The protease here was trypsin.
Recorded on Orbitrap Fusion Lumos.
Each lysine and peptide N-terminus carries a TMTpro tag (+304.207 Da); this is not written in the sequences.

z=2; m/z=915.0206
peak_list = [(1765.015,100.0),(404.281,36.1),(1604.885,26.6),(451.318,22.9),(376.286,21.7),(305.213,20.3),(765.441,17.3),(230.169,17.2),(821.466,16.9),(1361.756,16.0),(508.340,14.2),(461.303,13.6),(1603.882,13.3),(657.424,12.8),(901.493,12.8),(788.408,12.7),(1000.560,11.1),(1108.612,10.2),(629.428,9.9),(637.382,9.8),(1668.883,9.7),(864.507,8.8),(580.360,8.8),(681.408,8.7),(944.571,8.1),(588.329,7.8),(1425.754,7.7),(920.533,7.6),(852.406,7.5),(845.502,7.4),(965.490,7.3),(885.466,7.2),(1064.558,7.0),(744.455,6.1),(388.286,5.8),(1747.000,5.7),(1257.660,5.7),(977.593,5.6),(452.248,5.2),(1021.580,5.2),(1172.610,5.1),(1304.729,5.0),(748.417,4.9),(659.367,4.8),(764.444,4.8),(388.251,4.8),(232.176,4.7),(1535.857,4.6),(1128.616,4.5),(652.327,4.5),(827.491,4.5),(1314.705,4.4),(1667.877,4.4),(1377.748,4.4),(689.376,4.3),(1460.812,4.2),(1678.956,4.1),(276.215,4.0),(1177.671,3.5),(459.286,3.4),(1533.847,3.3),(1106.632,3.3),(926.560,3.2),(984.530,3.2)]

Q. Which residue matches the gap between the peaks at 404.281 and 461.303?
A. Measured gap 57.022 versus residue mass 57.021: a match to glycine (G).

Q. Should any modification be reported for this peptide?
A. Yes, it is modified: oxidation on M9.

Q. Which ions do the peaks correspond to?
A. 451.32 (y1), 580.36 (y2), 681.41 (y3), 885.47 (y5), 984.53 (y6), 1172.61 (y8), 1425.75 (y11), 404.28 (b1), 461.30 (b2), 657.42 (b4), 744.46 (b5), 845.50 (b6), 944.57 (b7), 764.44 (y4-CH4SO), 821.47 (y5-CH4SO), 920.53 (y6-CH4SO), 1021.58 (y7-CH4SO), 1108.61 (y8-CH4SO), 1304.73 (y10-CH4SO), 1361.76 (y11-CH4SO), 827.49 (b6-H2O), 926.56 (b7-H2O), 376.29 (a1), 629.43 (a4), 305.21 (tag ion)

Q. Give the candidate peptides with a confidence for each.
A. VGPVSTVGM(+15.99)TEK - firm

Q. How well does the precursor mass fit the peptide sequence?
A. Calculated m/z: 915.0203; error: +0.3 ppm.

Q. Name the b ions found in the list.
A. b1, b2, b4, b5, b6 and b7.

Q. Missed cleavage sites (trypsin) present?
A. It has none.